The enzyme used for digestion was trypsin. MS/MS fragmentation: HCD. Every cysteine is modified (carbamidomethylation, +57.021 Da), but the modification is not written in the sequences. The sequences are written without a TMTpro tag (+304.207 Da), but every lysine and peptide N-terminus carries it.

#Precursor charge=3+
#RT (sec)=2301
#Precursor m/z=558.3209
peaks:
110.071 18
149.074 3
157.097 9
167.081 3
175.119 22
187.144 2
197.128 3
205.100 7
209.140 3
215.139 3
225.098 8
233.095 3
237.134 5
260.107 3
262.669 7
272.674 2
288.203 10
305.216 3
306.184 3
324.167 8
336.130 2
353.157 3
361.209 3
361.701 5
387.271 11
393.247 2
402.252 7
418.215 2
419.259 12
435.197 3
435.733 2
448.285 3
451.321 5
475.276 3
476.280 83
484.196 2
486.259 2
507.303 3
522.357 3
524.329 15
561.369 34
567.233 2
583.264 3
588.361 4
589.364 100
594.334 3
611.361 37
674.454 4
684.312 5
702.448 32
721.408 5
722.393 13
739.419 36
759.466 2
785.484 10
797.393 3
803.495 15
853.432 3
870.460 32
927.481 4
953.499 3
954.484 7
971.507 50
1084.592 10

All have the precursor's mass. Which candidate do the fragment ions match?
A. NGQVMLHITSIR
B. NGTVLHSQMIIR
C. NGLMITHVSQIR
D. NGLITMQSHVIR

Option D, NGLITMQSHVIR. b and y ion matches: 6 for A, 4 for B, 7 for C and 18 for D.

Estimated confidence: 0.99
Annotated peaks:
- imm. H, 110.071
- y1, 175.119
- internal IT-CO, 187.144
- internal IT-H2O, 197.128
- internal TM-CO, 205.100
- internal HV-CO, 209.140
- internal IT, 215.139
- internal SH, 225.098
- internal TM, 233.095
- internal HV, 237.134
- internal MQ, 260.107
- y4²⁺, 262.669
- y2, 288.203
- intact tag, 305.216
- y5²⁺, 306.184
- internal SHV, 324.167
- internal QSH, 353.157
- y6-H2O²⁺, 361.209
- y6-NH3²⁺, 361.701
- y3, 387.271
- b1, 419.259
- y7²⁺, 435.733
- a2, 448.285
- b2, 476.280
- internal MQSH, 484.196
- y8²⁺, 486.259
- y4-NH3, 507.303
- y4, 524.329
- a3, 561.369
- b3, 589.364
- y5-NH3, 594.334
- y5, 611.361
- a4, 674.454
- b4, 702.448
- y6-H2O, 721.408
- y6-NH3, 722.393
- y6, 739.419
- b5-H2O, 785.484
- b5, 803.495
- y7-NH3, 853.432
- y7, 870.460
- y8-H2O, 953.499
- y8-NH3, 954.484
- y8, 971.507
- y9, 1084.592